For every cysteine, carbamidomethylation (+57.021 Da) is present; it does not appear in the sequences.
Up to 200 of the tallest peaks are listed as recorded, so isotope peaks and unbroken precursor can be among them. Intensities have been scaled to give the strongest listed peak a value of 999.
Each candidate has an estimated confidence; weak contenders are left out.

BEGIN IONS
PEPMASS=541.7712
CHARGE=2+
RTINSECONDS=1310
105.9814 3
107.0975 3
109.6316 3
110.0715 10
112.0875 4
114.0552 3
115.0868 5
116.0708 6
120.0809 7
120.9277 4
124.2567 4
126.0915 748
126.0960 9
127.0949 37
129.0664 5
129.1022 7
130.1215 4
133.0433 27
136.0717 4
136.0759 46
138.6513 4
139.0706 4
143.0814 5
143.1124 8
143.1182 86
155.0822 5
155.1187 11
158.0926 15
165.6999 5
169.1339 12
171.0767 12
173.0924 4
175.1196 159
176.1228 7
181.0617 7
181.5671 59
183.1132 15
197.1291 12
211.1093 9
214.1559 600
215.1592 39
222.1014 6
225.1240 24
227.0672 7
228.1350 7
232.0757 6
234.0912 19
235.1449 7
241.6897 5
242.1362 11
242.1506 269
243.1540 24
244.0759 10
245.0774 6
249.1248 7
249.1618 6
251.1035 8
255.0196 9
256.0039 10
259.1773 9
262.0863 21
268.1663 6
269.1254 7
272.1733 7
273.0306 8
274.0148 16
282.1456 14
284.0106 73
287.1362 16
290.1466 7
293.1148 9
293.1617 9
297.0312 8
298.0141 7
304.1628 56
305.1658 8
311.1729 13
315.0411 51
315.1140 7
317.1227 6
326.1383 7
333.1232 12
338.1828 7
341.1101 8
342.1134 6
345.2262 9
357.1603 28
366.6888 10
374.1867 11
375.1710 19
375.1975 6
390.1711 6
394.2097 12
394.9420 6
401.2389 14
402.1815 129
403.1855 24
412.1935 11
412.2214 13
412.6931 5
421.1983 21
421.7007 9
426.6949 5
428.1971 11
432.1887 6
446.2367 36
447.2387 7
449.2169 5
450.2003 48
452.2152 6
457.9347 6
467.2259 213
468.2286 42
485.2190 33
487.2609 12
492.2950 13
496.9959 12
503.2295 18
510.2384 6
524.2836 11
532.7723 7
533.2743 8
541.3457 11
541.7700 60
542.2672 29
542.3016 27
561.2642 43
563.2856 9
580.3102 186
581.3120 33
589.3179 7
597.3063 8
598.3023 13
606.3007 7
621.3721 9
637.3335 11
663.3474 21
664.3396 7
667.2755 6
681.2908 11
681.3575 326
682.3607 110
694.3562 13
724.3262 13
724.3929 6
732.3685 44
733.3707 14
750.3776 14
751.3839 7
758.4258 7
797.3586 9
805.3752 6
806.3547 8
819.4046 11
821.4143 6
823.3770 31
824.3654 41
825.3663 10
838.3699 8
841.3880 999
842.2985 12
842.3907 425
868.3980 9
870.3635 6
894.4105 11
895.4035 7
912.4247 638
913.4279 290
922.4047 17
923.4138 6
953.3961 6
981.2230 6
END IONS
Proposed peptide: K[+42.0106]ACTIYER [high, 99%]
Modifications: acetylation on K1; Monoisotopic mass: 1081.5226 Da; Error: +4.8 ppm; Share of listed intensity explained: 84%; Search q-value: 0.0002; Species: Saccharomyces cerevisiae; Neutral mass: 1081.528 Da; Stretches of unproven order: none
Peak assignments:
y1 175.1196
y2 304.1628
y3 467.2259
y4 580.3102
y5 681.3575
y6 841.3880
y6(2+) 421.1983
y7 912.4247
b2 242.1506
b3 402.1815
b4 503.2295
y1-NH3 158.0926
y2-NH3 287.1362
y3-H2O 449.2169
y3-NH3 450.2003
y4-NH3 563.2856
y4-NH3(2+) 282.1456
y5-H2O 663.3474
y6-H2O 823.3770
y6-NH3 824.3654
y6-H2O(2+) 412.1935
y7-H2O 894.4105
b2-NH3 225.1240
b4-H2O 485.2190
b5-H2O 598.3023
a1 143.1182
a2 214.1559
a3 374.1867
p(2+) 541.7700
int AC 232.0757
int CT-CO 234.0912
int CT-H2O 244.0759
int CT 262.0863
int YE 293.1148
int ACT-H2O 315.1140
int ACT 333.1232
int CTI-H2O 357.1603
int CTI 375.1710
imm(R-NH3) 112.0875
imm(K(ac)-NH3) 126.0915
imm(C(cam)) 133.0433
imm(Y) 136.0759
imm(K(ac)-NH3) isotope 127.0949
y1 isotope 176.1228
a2 isotope 215.1592
b2 isotope 243.1540
y2 isotope 305.1658
b3 isotope 403.1855
y6-H2O(2+) isotope 412.6931
y6(2+) isotope 421.7007
y3 isotope 468.2286
p(2+) isotope 542.2672
y4 isotope 581.3120
y5 isotope 682.3607
y6-NH3 isotope 825.3663
y6 isotope 842.3907
y7 isotope 913.4279

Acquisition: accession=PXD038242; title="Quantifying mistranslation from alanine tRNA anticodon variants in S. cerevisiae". Material from Saccharomyces cerevisiae was analysed. Sample details: material: cells; medium: medium lacking leucine and uracil. The peptides result from digestion with trypsin. Fragmentation was carried out by HCD, with Orbitrap Eclipse as the instrument.